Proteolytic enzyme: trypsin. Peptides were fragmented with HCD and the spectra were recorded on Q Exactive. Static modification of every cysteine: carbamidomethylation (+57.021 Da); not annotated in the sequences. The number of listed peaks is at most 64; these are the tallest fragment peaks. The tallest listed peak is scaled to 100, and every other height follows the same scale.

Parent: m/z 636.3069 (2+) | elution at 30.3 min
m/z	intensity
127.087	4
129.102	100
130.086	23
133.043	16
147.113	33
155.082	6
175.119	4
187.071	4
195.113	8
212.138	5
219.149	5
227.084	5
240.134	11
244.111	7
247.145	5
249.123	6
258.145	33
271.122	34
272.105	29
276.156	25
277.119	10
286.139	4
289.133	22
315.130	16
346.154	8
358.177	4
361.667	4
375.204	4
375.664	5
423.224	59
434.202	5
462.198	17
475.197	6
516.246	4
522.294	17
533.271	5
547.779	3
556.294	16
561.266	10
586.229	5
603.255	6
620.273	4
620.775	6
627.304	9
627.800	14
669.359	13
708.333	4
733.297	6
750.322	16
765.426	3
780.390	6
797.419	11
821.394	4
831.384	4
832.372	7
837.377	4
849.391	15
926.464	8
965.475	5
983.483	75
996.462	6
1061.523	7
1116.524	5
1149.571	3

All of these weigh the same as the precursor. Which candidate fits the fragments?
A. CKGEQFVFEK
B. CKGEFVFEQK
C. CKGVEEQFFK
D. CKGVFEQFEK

A
How many b and y ions match? 17 for A, 8 for B, 6 for C and 10 for D.

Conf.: confident, 99%
Peak labels: 147.11 -> y1; 276.16 -> y2; 423.22 -> y3; 522.29 -> y4; 669.36 -> y5; 797.42 -> y6; 926.46 -> y7; 983.48 -> y8; 556.29 -> y9(2+); 289.13 -> b2; 346.15 -> b3; 475.20 -> b4; 603.26 -> b5; 750.32 -> b6; 375.66 -> b6(2+); 849.39 -> b7; 996.46 -> b8; 129.10 -> y1-H2O; 130.09 -> y1-NH3; 258.15 -> y2-H2O; 780.39 -> y6-NH3; 965.48 -> y8-H2O; 547.78 -> y9-NH3(2+); 271.12 -> b2-H2O; 272.11 -> b2-NH3; 586.23 -> b5-NH3; 733.30 -> b6-NH3; 831.38 -> b7-H2O; 832.37 -> b7-NH3; 133.04 -> a1; 821.39 -> a7; 627.30 -> precursor-H2O(2+); 627.80 -> precursor-NH3(2+); 187.07 -> int. GE; 219.15 -> int. FV-CO; 247.15 -> int. FV; 249.12 -> int. FE-CO; 277.12 -> int. FE; 315.13 -> int. GEQ; 375.20 -> int. QFV; 462.20 -> int. GEQF